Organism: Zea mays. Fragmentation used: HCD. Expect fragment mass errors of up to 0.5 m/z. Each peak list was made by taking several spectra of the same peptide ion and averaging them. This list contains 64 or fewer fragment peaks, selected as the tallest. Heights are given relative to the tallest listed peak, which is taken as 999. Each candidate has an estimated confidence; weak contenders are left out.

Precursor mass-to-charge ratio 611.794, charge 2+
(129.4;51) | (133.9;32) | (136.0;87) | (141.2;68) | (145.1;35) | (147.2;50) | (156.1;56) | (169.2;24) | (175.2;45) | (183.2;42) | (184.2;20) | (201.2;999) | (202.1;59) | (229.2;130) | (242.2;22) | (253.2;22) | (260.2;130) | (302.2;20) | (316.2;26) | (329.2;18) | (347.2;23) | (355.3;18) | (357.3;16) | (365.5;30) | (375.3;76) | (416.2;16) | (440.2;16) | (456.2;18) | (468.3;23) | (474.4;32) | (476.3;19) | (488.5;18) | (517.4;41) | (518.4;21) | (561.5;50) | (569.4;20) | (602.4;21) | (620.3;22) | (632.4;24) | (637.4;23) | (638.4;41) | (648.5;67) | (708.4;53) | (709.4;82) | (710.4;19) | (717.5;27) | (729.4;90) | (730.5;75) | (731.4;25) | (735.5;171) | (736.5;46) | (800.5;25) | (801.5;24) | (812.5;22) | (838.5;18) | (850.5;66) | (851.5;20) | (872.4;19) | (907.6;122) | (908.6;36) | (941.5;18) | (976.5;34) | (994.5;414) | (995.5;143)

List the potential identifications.
  DISGDSSSVDLK 99%

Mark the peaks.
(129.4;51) unassigned | (133.9;32) unassigned | (136.0;87) unassigned | (141.2;68) unassigned | (145.1;35) unassigned | (147.2;50) y(1) | (156.1;56) unassigned | (169.2;24) unassigned | (175.2;45) unassigned | (183.2;42) unassigned | (184.2;20) unassigned | (201.2;999) a(2) | (202.1;59) unassigned | (229.2;130) b(2) | (242.2;22) y(2)-H2O | (253.2;22) unassigned | (260.2;130) y(2) | (302.2;20) unassigned | (316.2;26) b(3) | (329.2;18) unassigned | (347.2;23) unassigned | (355.3;18) b(4)-H2O | (357.3;16) unassigned | (365.5;30) unassigned | (375.3;76) y(3) | (416.2;16) unassigned | (440.2;16) unassigned | (456.2;18) unassigned | (468.3;23) unassigned | (474.4;32) y(4) | (476.3;19) unassigned | (488.5;18) unassigned | (517.4;41) unassigned | (518.4;21) unassigned | (561.5;50) y(5) | (569.4;20) unassigned | (602.4;21) unassigned | (620.3;22) unassigned | (632.4;24) unassigned | (637.4;23) unassigned | (638.4;41) unassigned | (648.5;67) y(6) | (708.4;53) unassigned | (709.4;82) unassigned | (710.4;19) unassigned | (717.5;27) y(7)-H2O | (729.4;90) unassigned | (730.5;75) unassigned | (731.4;25) unassigned | (735.5;171) y(7) | (736.5;46) y(7) isotope | (800.5;25) unassigned | (801.5;24) unassigned | (812.5;22) unassigned | (838.5;18) unassigned | (850.5;66) y(8) | (851.5;20) y(8) isotope | (872.4;19) unassigned | (907.6;122) y(9) | (908.6;36) y(9) isotope | (941.5;18) unassigned | (976.5;34) y(10)-H2O | (994.5;414) y(10) | (995.5;143) y(10) isotope

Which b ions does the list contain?
b2 and b3.

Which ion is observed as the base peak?
At m/z 201.2: a(2), corresponding to the first 2 residues (DI), charge 1+, minus CO.